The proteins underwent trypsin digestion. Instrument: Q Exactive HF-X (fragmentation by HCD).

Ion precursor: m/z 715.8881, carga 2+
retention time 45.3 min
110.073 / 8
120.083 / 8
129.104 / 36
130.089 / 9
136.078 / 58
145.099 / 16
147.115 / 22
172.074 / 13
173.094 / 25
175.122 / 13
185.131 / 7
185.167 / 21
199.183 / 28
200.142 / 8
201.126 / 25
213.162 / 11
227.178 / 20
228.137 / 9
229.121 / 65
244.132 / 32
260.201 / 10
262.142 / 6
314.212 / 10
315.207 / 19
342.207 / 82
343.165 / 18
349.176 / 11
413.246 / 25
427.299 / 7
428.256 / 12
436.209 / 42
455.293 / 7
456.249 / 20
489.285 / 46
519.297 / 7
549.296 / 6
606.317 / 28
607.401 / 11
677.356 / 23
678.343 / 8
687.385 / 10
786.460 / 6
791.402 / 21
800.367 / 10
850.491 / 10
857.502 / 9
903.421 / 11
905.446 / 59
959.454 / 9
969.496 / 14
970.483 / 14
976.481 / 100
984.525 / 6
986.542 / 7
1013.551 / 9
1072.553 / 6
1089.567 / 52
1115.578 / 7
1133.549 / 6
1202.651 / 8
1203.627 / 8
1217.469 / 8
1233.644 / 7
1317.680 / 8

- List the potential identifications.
  1) IDILANNAGISSDK	0.99

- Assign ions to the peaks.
  129.104,y1-H2O
130.089,y1-NH3
147.115,y1
185.131,int LA
199.183,int IL-CO
201.126,a2
227.178,int IL
229.121,b2
244.132,y2-H2O
262.142,y2
314.212,a3
342.207,b3
349.176,y3
413.246,int DILA
427.299,a4
436.209,y4
455.293,b4
549.296,y5
606.317,y6
677.356,y7
791.402,y8
905.446,y9
959.454,y10-NH3
976.481,y10
1089.567,y11
1202.651,y12
1317.680,y13